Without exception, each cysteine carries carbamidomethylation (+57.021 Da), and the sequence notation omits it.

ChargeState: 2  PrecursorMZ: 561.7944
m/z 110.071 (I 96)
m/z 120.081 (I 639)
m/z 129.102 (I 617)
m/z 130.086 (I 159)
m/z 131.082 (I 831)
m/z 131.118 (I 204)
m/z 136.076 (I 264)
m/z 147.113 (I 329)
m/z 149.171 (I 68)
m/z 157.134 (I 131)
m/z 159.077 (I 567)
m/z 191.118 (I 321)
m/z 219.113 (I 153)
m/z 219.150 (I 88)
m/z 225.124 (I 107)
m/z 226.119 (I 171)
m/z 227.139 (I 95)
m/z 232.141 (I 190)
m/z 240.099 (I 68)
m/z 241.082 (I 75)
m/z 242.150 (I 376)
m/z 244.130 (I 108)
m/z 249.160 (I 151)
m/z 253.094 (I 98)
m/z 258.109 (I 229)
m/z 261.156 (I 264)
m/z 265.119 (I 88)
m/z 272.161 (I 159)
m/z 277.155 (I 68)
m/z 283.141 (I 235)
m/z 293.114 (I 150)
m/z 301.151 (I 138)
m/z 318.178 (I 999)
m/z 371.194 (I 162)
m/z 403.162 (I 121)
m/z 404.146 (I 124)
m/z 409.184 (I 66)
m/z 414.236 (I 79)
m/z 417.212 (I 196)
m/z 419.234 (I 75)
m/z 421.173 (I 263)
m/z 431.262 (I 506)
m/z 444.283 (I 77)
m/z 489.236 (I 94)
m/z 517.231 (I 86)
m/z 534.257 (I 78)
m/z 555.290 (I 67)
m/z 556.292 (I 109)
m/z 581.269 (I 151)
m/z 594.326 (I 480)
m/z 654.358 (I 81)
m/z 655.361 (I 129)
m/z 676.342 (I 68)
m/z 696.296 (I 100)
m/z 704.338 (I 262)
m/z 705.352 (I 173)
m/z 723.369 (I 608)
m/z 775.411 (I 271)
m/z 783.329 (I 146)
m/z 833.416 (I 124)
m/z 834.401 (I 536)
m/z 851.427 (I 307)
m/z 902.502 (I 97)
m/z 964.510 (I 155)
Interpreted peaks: y1-H2O at 129.102, y1-NH3 at 130.086, a2 at 131.082, immonium Y at 136.076, y1 at 147.113, b2 at 159.077, int. QE-H2O at 240.099, int. LQ at 242.150, y2-NH3 at 244.130, int. YI-CO at 249.160, int. QE at 258.109, y2 at 261.156, int. EY-CO at 265.119, b3 at 272.161, int. YI at 277.155, int. EY at 293.114, y3-NH3 at 301.151, y3 at 318.178, int. LQE at 371.194, int. QEY-H2O at 403.162, y4-NH3 at 414.236, y7-H2O 2+ at 417.212, int. QEY at 421.173, y4 at 431.262, int. LQEY at 534.257, y5 at 594.326, y6-H2O at 705.352, y6 at 723.369, y7-H2O at 833.416, y7-NH3 at 834.401, y7 at 851.427, y8 at 964.510
Ranking:
1. SALQEYIGNK 0.99
Mods: none
Mass error: +2.3 ppm
Backbone bonds with an ion: 8 of 9
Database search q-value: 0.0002
Source protein: Lipoprotein (HMPREF0397_1166, D5RD81)
Residues: 271-280
Taxon: Fusobacterium nucleatum
Measured neutral mass: 1121.574 Da

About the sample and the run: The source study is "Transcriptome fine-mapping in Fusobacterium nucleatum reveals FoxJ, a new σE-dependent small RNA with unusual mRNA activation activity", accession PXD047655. The sample comes from Fusobacterium nucleatum subsp. nucleatum ATCC 23726. Sample details: strain: ATCC 23726; material: cells; genome: NZ_CP028109.1. Digestion: trypsin. Mass spectrometer Orbitrap Fusion, fragmentation HCD.